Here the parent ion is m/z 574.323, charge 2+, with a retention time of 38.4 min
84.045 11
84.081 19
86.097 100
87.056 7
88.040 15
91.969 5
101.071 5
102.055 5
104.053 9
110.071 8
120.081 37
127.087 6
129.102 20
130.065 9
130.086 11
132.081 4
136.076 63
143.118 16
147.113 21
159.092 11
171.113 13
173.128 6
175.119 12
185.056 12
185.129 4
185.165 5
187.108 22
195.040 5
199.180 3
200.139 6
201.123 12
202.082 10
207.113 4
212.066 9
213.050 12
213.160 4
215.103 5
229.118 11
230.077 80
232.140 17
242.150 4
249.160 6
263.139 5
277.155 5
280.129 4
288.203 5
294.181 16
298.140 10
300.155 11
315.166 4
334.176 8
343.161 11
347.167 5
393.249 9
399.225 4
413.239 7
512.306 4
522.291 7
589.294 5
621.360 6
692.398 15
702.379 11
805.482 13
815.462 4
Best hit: DNILAVEVFK
Est. probability: 50%
Not ruled out: DNLLAVEVFK (50%)
The I/L forms fit the peaks equally well.
Neutral mass: 1146.631 Da
Peak labels for the leading candidate:
147.113  y1
294.181  y2
393.249  y3
522.291  y4
621.360  y5
692.398  y6
805.482  y7
230.077  b2
343.161  b3
129.102  y1-H2O
130.086  y1-NH3
277.155  y2-NH3
212.066  b2-H2O
213.050  b2-NH3
88.040  a1
202.082  a2
315.166  a3
143.118  int(AV-CO)
171.113  int(AV)
185.129  int(LA)
201.123  int(VE-CO)
229.118  int(VE)
300.155  int(AVE)
399.225  int(AVEV)
413.239  int(LAVE)
84.045  imm E-H2O
84.081  imm K-NH3
86.097  imm L/I
87.056  imm N
102.055  imm E
120.081  imm F

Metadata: Cleaved with trypsin. Recorded with HCD fragmentation (instrument: Q Exactive).